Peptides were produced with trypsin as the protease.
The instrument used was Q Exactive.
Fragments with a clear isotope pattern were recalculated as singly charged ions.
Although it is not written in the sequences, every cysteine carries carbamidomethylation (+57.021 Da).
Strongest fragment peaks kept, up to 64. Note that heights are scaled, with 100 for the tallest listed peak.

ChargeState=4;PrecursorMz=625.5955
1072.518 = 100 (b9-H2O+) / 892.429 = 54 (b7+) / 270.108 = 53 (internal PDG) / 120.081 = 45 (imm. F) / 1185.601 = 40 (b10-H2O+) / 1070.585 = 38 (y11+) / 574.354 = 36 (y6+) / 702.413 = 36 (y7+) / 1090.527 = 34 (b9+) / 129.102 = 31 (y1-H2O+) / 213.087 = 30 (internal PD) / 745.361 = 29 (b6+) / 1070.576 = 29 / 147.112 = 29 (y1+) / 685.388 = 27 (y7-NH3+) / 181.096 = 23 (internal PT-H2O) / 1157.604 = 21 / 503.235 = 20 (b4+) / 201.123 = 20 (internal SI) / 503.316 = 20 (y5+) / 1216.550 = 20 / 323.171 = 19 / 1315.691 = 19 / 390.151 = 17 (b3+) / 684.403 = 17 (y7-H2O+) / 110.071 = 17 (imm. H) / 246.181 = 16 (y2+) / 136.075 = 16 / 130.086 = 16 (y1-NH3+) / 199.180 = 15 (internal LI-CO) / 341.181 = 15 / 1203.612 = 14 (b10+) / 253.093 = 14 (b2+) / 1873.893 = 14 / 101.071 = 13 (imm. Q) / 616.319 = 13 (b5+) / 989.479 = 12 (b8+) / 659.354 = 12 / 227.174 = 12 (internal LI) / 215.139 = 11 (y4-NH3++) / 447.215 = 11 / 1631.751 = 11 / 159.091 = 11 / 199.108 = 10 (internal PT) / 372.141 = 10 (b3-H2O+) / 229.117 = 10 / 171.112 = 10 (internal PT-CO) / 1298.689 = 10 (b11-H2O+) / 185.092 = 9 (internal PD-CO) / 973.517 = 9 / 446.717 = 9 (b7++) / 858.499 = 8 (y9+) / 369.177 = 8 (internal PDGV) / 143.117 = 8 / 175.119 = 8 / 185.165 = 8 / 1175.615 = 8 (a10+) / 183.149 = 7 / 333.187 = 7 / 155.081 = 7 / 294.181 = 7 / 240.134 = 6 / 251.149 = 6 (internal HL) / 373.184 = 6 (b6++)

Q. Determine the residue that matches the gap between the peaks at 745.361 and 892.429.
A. Gap 147.068: phenylalanine (F), residue mass 147.068.

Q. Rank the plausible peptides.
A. DHHLIEFPTILLPDGVQAGSIVK
Certainty: 99%
Next best: none found

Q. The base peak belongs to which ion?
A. The peak at m/z 1072.518 is the ion b9-H2O+, which here means the first 9 residues (DHHLIEFPT), charge 1+ after loss of water.